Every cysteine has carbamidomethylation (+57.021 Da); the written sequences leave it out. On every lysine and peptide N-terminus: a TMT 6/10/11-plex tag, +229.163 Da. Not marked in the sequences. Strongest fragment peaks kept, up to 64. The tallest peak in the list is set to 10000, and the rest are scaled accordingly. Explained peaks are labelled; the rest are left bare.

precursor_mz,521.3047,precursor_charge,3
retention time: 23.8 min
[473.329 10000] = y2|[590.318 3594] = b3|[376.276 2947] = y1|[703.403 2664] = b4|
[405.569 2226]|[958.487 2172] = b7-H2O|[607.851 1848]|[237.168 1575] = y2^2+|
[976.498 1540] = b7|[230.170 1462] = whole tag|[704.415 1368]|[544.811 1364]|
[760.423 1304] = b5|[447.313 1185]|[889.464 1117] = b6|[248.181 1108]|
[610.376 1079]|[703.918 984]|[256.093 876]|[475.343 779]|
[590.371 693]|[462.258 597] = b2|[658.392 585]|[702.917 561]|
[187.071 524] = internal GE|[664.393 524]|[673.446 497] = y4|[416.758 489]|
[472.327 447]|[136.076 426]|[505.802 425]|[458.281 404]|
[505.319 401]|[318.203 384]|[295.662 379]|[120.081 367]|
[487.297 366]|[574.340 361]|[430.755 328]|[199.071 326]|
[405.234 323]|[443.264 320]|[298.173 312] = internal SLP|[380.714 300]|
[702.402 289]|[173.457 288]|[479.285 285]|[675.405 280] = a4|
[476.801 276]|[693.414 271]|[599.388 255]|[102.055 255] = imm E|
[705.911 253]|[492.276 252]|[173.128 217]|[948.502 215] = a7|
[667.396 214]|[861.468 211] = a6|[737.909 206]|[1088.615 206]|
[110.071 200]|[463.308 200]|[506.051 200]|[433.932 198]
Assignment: TMQIGESLPK
Reliability: 99%
Modified residues: only the fixed ones
Calculated mass: 1560.8951 Da
Precursor mass error: -1.8 ppm
Matched intensity: 56%
Cleavages seen: 8 of 9
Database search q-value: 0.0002
Protein: Dynein axonemal heavy chain 3 (DNAH3, Q8TD57)
Location: 4031-4040
Organism: Homo sapiens
Residues whose order the peaks leave open: T1-M2

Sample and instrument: The sample analysed here came from Homo sapiens. Sample details: material: sperm from semen; clinical group: normal. Proteolysis was carried out with trypsin. Mass spectrometer: Orbitrap Fusion. Fragmentation method: HCD.